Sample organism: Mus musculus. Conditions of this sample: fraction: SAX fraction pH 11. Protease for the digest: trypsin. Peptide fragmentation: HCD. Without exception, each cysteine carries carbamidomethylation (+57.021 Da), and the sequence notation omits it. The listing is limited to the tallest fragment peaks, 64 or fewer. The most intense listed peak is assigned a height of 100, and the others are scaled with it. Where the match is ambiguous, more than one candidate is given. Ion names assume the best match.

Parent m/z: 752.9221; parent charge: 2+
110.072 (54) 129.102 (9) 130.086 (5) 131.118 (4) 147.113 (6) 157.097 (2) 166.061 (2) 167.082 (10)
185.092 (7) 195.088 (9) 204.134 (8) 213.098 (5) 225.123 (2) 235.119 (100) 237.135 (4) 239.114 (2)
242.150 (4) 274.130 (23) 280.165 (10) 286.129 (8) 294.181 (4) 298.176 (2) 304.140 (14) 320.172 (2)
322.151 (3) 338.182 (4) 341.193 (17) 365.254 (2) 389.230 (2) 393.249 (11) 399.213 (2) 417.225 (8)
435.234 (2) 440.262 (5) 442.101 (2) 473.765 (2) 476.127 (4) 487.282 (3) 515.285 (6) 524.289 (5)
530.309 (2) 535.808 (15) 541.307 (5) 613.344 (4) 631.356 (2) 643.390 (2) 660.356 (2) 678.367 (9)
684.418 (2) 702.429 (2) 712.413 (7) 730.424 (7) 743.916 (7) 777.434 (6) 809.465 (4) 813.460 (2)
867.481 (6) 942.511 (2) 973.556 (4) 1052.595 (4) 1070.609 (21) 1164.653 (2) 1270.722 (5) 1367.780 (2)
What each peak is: 235.119 -> b2 | 110.072 -> Imm-H | 1070.609 -> y10 | 341.193 -> y3 | 535.808 -> y10^2 | 304.140 -> b3-H2O | 393.249 -> PPVV internal | 280.165 -> PSL-H2O internal | 167.082 -> PS-H2O internal | 129.102 -> y1-H2O | 678.367 -> y6 | 195.088 -> HG internal | 204.134 -> y2 | 417.225 -> b4-H2O | 185.092 -> PS internal | 743.916 -> precursor-H2O^2 | 147.113 -> y1 | 777.434 -> y7 | 130.086 -> y1-NH3 | 440.262 -> y4 | 1270.722 -> y12 | 541.307 -> y5 | 973.556 -> y9 | 294.181 -> PPV internal | 338.182 -> VHT internal | 809.465 -> b8-H2O | 1052.595 -> y10-H2O | 237.135 -> VH internal | 487.282 -> y9^2 | 322.151 -> b3 | 1367.780 -> y13 | 530.309 -> PPVVH internal | 298.176 -> PSL internal | 320.172 -> VHT-H2O internal | 435.234 -> b4 | 631.356 -> PPVVHT internal | 473.765 -> b9-H2O^2 | 239.114 -> HT internal | 1164.653 -> b11 | 157.097 -> PS-CO internal | 660.356 -> y6-H2O
Candidates, best first: {"HPSLPPVVHTVHGK": "near certain, 99%"}
Mods: none
Chemical formula: C69H109N21O17
Calculated monoisotopic mass: 1503.8310 Da
Mass error: -0.9 ppm
Matched intensity: 79%
Bond coverage: 12 of 13